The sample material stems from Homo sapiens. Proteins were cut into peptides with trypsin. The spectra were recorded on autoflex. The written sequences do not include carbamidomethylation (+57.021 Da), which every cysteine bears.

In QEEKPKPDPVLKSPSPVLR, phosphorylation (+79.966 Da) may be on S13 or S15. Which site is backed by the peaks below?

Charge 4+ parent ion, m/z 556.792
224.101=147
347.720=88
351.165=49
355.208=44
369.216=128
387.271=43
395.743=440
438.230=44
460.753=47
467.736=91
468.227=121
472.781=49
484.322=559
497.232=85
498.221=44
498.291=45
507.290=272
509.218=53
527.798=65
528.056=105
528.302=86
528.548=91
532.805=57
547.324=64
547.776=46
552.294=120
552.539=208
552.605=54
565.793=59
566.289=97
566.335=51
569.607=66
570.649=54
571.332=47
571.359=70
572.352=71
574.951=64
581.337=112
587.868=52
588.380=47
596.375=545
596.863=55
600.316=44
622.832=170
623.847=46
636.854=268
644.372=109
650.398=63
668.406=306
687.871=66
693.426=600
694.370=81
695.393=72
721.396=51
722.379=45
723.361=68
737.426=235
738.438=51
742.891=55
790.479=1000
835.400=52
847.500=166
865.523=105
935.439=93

What is seen for y5 at 571.359 and y6 at 668.406 fits S13 and does not fit S15. site: S13 | peptide: QEEKPKPDPVLKS[Phospho]PSPVLR.

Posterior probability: 0.98
Fragment annotation: 369.216 (y7-H3PO4^2+) | 387.271 (y3) | 438.230 (int. PKPD) | 467.736 (b8-H2O^2+) | 468.227 (b8-NH3^2+) | 484.322 (y4) | 497.232 (b4-H2O) | 498.221 (b4-NH3) | 552.294 (precursor-H2O^4+) | 552.539 (precursor-NH3^4+) | 565.793 (b10-H2O^2+) | 566.289 (b10-NH3^2+) | 570.649 (y15^3+) | 571.359 (y5) | 587.868 (y11-H3PO4^2+) | 622.832 (b11-NH3^2+) | 636.854 (y11^2+) | 650.398 (y6-H2O) | 668.406 (y6) | 694.370 (y12^2+) | 695.393 (b12^2+) | 722.379 (b6-H2O) | 723.361 (b6-NH3) | 737.426 (y7-H3PO4) | 742.891 (y13^2+) | 835.400 (y7) | 865.523 (y8-H3PO4) | 935.439 (b8-NH3)